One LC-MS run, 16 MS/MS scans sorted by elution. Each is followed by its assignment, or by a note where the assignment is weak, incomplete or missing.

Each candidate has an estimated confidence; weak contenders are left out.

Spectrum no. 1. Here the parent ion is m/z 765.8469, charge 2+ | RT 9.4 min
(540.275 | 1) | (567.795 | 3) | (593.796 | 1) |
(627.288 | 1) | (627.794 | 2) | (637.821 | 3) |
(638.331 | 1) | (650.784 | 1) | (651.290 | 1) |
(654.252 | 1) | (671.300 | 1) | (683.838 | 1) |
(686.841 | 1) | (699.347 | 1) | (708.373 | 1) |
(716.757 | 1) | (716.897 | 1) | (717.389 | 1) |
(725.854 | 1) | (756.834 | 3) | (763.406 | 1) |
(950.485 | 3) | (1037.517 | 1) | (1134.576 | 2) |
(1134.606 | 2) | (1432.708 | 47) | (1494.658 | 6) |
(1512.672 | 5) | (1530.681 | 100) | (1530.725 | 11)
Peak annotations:
y9 950.485
y10 1037.517
y11 1134.576
y11++ 567.795
y12++ 651.290
y13-H3PO4++ 637.821
b8-H3PO4 671.300
prec-H2O++ 756.834
prec 1530.681
Proposed peptides:
#1 ASAS(ph)PSTSSTSSRPK (strong)
Mass error: +4.5 ppm
Bonds covered: 4 of 14

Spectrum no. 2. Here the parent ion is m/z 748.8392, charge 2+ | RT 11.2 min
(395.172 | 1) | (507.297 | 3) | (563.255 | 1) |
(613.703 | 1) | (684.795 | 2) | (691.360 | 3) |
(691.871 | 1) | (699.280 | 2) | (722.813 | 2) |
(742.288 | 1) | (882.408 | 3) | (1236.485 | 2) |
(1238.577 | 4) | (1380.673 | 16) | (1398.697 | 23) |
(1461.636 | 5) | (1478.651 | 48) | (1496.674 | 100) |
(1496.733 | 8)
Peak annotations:
y7 882.408
y9++ 563.255
y10 1238.577
Proposed peptides:
#1 EELNENQST(ph)PKK (weak)
#2 EELNENQS(ph)TPKK (very weak)

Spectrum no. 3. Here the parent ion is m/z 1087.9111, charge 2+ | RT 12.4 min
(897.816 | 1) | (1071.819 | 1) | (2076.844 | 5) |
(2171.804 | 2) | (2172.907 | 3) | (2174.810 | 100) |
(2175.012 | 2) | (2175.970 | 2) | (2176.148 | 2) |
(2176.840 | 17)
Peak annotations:
prec 2174.810
Proposed peptides:
#1 (pyro)-QRSDDES(ph)PSTSSGSSDADQR (very weak)
#2 (pyro)-QRSDDESPSTSSGSS(ph)DADQR (very weak)
#3 (pyro)-QRSDDESPSTSSGS(ph)SDADQR (very weak)
#4 (pyro)-QRSDDESPSTS(ph)SGSSDADQR (very weak)

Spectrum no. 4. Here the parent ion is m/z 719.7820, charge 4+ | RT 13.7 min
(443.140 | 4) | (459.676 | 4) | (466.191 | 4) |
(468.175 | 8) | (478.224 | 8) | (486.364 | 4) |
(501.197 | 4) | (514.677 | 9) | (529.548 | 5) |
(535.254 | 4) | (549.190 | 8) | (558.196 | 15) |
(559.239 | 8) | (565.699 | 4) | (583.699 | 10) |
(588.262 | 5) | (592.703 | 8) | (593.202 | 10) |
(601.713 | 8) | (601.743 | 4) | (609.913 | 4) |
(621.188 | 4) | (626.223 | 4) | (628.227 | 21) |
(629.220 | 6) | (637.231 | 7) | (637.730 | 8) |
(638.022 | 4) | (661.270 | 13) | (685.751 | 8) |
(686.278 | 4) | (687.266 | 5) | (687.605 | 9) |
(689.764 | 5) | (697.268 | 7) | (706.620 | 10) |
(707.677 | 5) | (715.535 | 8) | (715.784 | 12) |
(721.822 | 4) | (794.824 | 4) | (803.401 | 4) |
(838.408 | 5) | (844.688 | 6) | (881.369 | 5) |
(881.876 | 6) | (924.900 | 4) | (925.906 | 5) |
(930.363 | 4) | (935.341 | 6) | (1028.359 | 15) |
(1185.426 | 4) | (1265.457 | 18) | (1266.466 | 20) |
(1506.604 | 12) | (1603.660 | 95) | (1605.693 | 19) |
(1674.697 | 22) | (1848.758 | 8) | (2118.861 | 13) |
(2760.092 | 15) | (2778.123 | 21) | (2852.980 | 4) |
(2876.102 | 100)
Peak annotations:
y4 478.224
y7 935.341
y7++ 468.175
y10 1265.457
y11++ 697.268
y12 1506.604
y13 1603.660
y14 1674.697
y15++ 881.369
y16 1848.758
y16++ 924.900
y19+++ 706.620
b9 1028.359
b9++ 514.677
b10++ 558.196
b11++ 601.713
b12++ 637.231
b13++ 685.751
b6-H3PO4 661.270
b9-H3PO4 930.363
b10-H2O++ 549.190
b11-H2O++ 592.703
b12-H2O++ 628.227
prec-NH3++++ 715.535
prec 2876.102
b11-H2O++ M+1 593.202
b12++ M+1 637.730
prec-NH3++++ M+1 715.784
y15++ M+1 881.876
y10 M+1 1266.466
Proposed peptides:
#1 TEHSHS(ph)PGDSSAPIQNTDC(cam)C(cam)HSSER (weak)
#2 TEHS(ph)HSPGDSSAPIQNTDC(cam)C(cam)HSSER (very weak)
#3 T(ph)EHSHSPGDSSAPIQNTDC(cam)C(cam)HSSER (very weak)

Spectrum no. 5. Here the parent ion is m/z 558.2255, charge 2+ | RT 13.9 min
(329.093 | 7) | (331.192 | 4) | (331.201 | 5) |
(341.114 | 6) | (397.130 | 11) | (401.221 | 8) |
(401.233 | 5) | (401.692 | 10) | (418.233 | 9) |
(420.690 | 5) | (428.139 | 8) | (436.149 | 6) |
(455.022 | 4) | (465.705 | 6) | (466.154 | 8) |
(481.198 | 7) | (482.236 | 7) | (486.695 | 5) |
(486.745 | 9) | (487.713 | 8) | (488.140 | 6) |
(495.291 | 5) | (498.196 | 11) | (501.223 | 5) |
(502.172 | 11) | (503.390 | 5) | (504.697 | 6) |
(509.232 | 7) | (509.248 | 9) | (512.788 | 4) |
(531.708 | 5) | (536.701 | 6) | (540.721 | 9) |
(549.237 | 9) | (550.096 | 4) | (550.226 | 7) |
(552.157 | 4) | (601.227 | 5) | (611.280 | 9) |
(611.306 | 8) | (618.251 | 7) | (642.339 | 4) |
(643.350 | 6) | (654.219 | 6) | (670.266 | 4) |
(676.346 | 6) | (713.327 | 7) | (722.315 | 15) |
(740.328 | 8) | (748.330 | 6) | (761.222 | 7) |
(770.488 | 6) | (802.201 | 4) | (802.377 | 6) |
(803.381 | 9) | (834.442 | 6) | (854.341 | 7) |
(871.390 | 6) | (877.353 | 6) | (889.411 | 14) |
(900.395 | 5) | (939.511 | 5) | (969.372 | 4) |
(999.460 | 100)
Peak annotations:
y3 331.201
y4 498.196
y5 611.280
y6 740.328
b5 618.251
y6-H3PO4 642.339
y6-H2O 722.315
y7-H3PO4 802.377
y7-H3PO4++ 401.692
y8-H3PO4 889.411
y8-H2O 969.372
b4-NH3 488.140
b5-NH3 601.227
prec-H3PO4++ 509.232
Proposed peptides:
#1 QSC(cam)ELS(ph)PSK (strong)
#2 QSC(cam)ELSPS(ph)K (very weak)
Mass error: -0.1 ppm
Bonds covered: 4 of 8

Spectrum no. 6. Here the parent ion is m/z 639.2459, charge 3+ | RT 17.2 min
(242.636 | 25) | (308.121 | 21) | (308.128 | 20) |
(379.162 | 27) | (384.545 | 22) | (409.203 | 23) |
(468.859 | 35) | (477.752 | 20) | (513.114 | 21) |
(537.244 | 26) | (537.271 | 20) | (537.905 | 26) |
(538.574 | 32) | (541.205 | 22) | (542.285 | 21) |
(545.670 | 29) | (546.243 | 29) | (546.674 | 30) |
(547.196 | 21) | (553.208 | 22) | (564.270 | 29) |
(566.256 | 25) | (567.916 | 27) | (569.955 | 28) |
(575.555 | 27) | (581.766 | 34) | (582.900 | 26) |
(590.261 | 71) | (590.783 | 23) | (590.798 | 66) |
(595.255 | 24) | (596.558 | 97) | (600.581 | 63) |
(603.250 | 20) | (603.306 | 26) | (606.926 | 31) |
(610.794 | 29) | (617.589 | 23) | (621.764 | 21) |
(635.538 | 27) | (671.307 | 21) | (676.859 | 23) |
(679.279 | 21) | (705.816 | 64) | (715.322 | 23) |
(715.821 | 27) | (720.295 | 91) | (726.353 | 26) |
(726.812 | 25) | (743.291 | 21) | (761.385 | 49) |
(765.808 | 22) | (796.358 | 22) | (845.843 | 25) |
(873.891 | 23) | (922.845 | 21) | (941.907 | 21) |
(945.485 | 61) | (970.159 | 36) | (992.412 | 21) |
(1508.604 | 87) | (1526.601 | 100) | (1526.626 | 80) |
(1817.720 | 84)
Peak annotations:
y4++ 242.636
y9++ 553.208
y15+++ 596.558
y16++ 922.845
b4 379.162
y13-H3PO4++ 720.295
y14-H3PO4 1526.601
Proposed peptides:
#1 AGYSTDESS(ph)SSS(ph)LHATR (very weak)
#2 AGYSTDESS(ph)SS(ph)SLHATR (very weak)
#3 AGYSTDESSSS(ph)S(ph)LHATR (very weak)
#4 AGYSTDESSS(ph)SS(ph)LHATR (very weak)

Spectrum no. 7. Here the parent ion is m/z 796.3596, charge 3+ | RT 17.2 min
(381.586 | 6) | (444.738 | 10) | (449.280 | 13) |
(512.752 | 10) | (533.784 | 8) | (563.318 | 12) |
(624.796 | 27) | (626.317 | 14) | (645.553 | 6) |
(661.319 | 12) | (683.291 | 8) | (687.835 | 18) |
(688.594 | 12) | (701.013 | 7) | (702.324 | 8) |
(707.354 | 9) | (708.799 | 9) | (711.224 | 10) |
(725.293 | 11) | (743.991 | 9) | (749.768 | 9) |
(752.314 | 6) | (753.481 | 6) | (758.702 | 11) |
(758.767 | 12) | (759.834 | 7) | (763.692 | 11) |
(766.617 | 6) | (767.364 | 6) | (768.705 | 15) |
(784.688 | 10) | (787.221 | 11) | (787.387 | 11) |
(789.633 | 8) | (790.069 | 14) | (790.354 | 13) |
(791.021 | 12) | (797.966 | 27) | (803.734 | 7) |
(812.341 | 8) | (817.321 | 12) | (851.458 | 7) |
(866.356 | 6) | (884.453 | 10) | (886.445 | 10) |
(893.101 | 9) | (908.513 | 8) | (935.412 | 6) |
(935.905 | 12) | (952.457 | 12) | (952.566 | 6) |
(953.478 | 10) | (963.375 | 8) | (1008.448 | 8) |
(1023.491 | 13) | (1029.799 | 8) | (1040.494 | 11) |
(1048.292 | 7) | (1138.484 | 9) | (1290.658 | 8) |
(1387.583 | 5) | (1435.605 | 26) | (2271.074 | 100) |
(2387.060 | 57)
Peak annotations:
y7 707.354
y10 952.457
y11 1023.491
y14++ 708.799
y15++ 752.314
y20++ 1008.448
b8 884.453
b10 1138.484
b13 1435.605
b15++ 812.341
b7-H2O 767.364
b9-H2O 953.478
b10-H3PO4 1040.494
b14-H2O++ 759.834
prec-H3PO4+++ 763.692
prec-H2O+++ 790.354
prec 2387.060
Proposed peptides:
#1 NEKPTQSVSS(ph)PEATSGSTGSVEK (moderate)
#2 NEKPTQSVS(ph)SPEATSGSTGSVEK (very weak)

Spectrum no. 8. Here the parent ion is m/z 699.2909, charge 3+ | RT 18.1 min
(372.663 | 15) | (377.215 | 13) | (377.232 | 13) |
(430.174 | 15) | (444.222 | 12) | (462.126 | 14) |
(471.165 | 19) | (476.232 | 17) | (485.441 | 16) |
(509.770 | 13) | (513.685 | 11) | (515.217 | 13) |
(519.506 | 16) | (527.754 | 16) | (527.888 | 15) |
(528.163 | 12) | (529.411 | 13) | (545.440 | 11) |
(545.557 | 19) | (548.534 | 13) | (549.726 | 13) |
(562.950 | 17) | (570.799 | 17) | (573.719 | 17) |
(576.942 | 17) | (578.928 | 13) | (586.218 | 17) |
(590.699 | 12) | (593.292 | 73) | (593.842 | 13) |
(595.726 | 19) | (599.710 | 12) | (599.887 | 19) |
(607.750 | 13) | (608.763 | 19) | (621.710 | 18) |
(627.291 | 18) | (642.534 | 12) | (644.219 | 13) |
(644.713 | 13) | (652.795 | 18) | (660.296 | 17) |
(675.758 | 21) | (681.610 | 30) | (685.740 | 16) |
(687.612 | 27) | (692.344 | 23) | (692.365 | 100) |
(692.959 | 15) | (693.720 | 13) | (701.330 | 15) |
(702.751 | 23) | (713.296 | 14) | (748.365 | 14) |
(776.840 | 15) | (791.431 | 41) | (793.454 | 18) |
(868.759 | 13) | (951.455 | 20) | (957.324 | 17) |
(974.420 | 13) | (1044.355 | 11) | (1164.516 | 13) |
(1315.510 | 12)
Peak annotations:
y3 377.215
y5 593.292
y6 692.365
y7 791.431
y8 951.455
y8++ 476.232
b8 957.324
b9 1044.355
b12++ 702.751
b4-NH3 471.165
b8-H3PO4++ 430.174
b11-H2O++ 644.219
b11-NH3++ 644.713
Proposed peptides:
#1 KEDDSS(ph)QSSTC(cam)VVDTTTR (weak)
#2 KEDDS(ph)SQSSTC(cam)VVDTTTR (weak)
#3 KEDDSSQS(ph)STC(cam)VVDTTTR (very weak)

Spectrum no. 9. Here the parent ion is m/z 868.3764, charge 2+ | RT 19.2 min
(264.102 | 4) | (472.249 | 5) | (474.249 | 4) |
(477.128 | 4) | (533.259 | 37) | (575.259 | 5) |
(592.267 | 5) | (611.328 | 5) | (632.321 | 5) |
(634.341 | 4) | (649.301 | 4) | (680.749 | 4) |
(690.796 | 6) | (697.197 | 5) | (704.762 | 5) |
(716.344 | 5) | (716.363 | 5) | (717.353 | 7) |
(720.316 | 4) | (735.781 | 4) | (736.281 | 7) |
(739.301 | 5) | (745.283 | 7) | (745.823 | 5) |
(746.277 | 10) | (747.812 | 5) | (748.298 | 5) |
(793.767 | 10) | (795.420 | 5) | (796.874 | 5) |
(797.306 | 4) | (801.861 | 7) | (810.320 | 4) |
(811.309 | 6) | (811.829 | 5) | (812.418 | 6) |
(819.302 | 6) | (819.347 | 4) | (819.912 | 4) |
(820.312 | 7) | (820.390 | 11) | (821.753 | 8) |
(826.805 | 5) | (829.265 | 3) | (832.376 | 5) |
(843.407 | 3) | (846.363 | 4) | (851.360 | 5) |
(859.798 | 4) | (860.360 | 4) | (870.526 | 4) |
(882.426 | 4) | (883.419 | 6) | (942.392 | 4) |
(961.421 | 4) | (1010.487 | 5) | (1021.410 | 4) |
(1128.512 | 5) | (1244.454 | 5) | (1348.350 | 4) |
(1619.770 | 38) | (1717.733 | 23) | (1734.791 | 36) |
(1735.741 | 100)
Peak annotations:
y4 533.259
y5 632.321
y7 882.426
y8 1010.487
y12++ 747.812
y13++ 811.829
b4 472.249
y12-NH3++ 739.301
Proposed peptides:
#1 LQETSS(ph)QSYVEEQK (weak)
#2 LQETS(ph)SQSYVEEQK (very weak)
#3 LQET(ph)SSQSYVEEQK (very weak)

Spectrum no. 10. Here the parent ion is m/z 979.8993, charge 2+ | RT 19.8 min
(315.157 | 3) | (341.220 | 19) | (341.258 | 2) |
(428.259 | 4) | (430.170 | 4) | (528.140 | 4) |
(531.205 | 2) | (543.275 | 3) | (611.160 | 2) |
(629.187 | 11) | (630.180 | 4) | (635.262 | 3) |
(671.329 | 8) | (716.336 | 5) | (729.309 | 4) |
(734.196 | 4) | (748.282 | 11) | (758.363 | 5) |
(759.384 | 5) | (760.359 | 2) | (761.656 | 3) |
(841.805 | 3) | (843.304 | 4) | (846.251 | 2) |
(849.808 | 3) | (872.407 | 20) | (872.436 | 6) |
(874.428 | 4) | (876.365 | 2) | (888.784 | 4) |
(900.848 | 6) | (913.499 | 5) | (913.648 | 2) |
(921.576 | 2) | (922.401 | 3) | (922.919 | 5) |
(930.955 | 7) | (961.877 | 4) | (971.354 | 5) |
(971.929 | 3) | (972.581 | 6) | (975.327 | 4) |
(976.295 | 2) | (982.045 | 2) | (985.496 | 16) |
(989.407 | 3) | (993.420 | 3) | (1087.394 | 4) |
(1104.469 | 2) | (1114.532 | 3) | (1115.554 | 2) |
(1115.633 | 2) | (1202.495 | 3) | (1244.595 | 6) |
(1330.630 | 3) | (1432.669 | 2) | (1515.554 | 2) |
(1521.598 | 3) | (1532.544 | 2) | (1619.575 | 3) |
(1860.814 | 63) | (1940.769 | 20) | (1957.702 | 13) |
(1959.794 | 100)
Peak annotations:
y3 341.220
y5 543.275
y6 671.329
y7 758.363
y8 872.407
y9 985.496
y10 1114.532
y12 1330.630
y13++ 716.336
b5 528.140
b6 629.187
b10 1087.394
b6-H3PO4 531.205
b6-H2O 611.160
b10-H3PO4 989.407
Proposed peptides:
#1 S(ph)ASSDTSEELNSQDSPPK (weak)
#2 SAS(ph)SDTSEELNSQDSPPK (very weak)
#3 SASS(ph)DTSEELNSQDSPPK (very weak)

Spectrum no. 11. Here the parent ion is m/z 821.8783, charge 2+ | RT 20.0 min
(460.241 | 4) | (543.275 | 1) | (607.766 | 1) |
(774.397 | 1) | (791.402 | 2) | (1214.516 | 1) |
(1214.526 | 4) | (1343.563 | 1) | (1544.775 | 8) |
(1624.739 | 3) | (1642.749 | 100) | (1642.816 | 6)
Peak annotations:
y4 460.241
y11 1214.516
y11++ 607.766
y12 1343.563
b7 791.402
y5-H3PO4 543.275
prec 1642.749
Proposed peptides:
#1 VSLEPHQGPGT(ph)PESK (strong)
Mass error: +1.3 ppm
Bonds covered: 4 of 14

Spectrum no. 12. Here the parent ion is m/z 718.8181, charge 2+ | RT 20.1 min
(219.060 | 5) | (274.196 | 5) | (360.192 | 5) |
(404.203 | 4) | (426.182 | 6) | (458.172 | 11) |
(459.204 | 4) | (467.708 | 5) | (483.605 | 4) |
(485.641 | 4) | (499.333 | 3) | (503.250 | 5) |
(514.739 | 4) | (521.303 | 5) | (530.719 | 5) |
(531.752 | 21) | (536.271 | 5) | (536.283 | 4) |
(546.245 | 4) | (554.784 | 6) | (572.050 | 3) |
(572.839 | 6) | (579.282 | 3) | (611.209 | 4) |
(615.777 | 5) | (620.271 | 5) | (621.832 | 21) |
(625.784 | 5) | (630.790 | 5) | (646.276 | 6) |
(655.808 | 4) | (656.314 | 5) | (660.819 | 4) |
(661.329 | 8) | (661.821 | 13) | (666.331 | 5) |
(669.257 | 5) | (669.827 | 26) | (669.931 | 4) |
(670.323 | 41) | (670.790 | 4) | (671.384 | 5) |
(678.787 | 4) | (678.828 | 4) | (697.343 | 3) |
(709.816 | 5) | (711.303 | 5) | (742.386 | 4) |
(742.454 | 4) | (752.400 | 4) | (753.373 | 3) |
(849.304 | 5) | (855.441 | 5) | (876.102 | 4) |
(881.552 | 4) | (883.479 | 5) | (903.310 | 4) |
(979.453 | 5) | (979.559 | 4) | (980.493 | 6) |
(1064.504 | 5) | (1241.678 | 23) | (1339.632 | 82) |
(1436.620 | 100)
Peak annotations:
y4 499.333
y5 666.331
y6 753.373
y8 979.453
b3 458.172
y9-H3PO4++ 531.752
b3-H3PO4 360.192
prec-H3PO4++ 669.827
prec-H2O++ 709.816
prec 1436.620
prec-H3PO4++ M+1 670.323
Proposed peptides:
#1 YIT(ph)PESS(ph)PVRK (strong)
Mass error: +4.6 ppm
Bonds covered: 4 of 10

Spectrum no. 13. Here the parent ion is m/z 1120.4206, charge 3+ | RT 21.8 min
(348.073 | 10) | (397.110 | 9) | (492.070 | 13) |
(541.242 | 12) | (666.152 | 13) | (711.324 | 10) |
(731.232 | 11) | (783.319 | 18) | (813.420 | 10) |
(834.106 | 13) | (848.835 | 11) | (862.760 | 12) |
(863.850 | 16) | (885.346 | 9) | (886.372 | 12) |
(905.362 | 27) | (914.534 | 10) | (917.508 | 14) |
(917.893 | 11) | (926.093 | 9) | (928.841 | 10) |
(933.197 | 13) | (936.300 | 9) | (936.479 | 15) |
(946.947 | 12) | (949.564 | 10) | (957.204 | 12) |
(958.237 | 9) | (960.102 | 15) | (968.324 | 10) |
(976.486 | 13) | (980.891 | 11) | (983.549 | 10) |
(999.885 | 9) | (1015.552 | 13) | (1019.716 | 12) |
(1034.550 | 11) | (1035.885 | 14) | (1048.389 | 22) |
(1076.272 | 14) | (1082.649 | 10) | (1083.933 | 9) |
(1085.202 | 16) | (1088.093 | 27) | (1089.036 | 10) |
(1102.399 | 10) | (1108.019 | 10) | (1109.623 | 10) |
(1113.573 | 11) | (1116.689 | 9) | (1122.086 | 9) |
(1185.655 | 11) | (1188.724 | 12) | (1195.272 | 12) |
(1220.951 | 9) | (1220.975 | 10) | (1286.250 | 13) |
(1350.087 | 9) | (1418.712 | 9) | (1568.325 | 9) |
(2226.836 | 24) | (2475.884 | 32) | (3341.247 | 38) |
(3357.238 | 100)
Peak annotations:
y7 885.346
y9++ 541.242
y15++ 905.362
b10 1048.389
Proposed peptides:
#1 SSSGNENDEQDSDNANMSTQS(ph)PVSSEEYDR (weak)
#2 SSSGNENDEQDSDNANMS(ph)TQSPVSSEEYDR (very weak)
#3 SSSGNENDEQDSDNANMST(ph)QSPVSSEEYDR (very weak)

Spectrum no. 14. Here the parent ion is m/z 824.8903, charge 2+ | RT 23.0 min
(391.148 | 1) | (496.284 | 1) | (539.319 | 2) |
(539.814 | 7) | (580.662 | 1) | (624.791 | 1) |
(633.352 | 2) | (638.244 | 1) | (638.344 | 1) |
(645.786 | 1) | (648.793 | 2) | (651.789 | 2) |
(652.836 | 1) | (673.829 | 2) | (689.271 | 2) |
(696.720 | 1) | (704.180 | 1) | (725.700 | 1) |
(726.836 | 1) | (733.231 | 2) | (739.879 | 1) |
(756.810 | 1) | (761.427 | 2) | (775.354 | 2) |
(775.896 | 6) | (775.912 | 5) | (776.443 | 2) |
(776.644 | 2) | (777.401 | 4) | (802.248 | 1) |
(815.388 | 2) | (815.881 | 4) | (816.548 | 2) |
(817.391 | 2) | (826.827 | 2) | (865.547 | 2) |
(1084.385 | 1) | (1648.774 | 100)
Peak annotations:
y7 865.547
y9++ 539.319
y11++ 633.352
prec-H3PO4++ 775.896
prec-H2O++ 815.881
prec 1648.774
Proposed peptides:
#1 TS(ph)DSTPDPQRVPLR (very weak)
#2 T(ph)SDSTPDPQRVPLR (very weak)
#3 TSDST(ph)PDPQRVPLR (very weak)

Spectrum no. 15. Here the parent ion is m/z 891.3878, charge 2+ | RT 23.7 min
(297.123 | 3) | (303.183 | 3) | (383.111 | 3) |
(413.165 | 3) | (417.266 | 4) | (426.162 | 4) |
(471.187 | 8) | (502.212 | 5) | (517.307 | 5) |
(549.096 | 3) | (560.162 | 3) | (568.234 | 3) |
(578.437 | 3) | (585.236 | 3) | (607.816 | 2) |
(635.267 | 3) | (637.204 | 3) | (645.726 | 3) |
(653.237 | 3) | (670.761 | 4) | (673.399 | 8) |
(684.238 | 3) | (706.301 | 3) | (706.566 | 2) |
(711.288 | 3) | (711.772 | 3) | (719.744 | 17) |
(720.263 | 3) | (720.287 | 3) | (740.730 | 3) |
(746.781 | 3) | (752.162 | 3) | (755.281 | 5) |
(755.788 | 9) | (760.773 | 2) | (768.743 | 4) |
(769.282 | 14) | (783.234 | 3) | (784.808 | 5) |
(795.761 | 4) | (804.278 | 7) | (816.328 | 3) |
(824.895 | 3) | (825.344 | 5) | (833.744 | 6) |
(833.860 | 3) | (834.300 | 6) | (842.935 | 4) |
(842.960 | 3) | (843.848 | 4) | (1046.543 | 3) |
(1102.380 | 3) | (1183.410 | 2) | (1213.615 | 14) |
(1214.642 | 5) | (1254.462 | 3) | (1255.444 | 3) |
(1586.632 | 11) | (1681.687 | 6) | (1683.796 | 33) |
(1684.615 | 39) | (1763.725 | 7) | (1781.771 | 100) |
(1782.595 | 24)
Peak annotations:
y2 303.183
y4 517.307
y6 673.399
y12 1213.615
b6-H3PO4 471.187
b7-H3PO4 568.234
b10-H3PO4 825.344
prec 1781.771
Proposed peptides:
#1 SADGS(ph)APAGEGEGVTLQR (weak)
#2 S(ph)ADGSAPAGEGEGVTLQR (very weak)

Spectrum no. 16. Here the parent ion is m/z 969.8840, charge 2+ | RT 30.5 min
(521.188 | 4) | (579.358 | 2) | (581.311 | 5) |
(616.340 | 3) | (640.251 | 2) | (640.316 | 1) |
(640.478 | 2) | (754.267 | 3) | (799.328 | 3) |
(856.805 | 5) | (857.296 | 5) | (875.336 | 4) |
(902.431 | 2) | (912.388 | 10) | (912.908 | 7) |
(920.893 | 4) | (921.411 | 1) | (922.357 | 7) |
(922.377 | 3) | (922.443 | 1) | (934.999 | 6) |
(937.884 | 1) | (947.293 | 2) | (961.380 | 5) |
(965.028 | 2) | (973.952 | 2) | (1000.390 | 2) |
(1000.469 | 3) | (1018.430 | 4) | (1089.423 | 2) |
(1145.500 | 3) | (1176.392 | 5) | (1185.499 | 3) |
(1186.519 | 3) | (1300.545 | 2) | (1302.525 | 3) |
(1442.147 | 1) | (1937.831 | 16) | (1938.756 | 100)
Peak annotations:
y6 754.267
y8 922.357
y10 1176.392
y14++ 856.805
b10 1185.499
b11 1300.545
b8-NH3 1000.390
prec-H3PO4++ 920.893
prec-CH4SO++ 937.884
prec-NH3++ 961.380
prec 1938.756
Proposed peptides:
#1 LLQTC(cam)FSS(ph)PADDSM(ox)DR (moderate)
#2 LLQTC(cam)FS(ph)SPADDSM(ox)DR (very weak)

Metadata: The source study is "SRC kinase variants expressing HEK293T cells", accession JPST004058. In terms of species, the sample is from Homo sapiens. Sample conditions: strain: HEK293T; material: cell lysate; extract: TiO2 phosphopeptide enrichment; genotype: GFP only (control). The protein sample was treated with trypsin for digestion.